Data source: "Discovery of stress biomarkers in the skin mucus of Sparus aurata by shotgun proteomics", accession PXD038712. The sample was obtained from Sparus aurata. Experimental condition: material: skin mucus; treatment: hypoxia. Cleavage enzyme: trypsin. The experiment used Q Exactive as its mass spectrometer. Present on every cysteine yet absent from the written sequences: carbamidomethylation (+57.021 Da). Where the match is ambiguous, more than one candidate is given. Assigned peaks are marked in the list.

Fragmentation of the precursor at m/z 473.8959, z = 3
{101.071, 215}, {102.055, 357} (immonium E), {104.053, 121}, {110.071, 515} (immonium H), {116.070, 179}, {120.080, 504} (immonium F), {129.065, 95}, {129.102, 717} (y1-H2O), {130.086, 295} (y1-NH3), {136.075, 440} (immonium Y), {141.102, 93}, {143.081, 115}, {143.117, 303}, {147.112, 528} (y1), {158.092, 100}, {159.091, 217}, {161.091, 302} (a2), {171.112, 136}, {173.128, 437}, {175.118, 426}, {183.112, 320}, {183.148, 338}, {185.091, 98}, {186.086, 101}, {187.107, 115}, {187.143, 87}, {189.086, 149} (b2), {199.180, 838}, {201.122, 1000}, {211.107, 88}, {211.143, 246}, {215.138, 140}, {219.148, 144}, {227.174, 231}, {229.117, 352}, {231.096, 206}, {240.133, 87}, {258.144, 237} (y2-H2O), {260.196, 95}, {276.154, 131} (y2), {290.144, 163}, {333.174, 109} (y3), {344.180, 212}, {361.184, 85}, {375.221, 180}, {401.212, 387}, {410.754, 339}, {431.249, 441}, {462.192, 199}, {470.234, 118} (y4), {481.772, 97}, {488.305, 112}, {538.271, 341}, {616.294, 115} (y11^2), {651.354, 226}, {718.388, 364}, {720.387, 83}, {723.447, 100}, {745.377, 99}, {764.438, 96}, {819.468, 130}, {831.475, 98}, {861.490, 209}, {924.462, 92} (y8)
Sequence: TSSGYGFHLHGEK (90%)
Chemical formula: C63H90N18O20
Theoretical neutral mass: 1418.6579 Da
Precursor mass error: +5.6 ppm
Backbone bonds with an ion: 6 of 12
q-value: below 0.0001
Source protein: Na(+)/H(+) exchange regulatory cofactor NHE-RF (NHERF1, A0A671VYK4)
Residues: 14-26
Taxon: Sparus aurata
Probably mixed in: EVVETPLLHPER [z=3] - 175.118: y1, 229.117: b2, 401.212: y3, 538.271: y4, 651.354: y5, 764.438: y6, 861.490: y7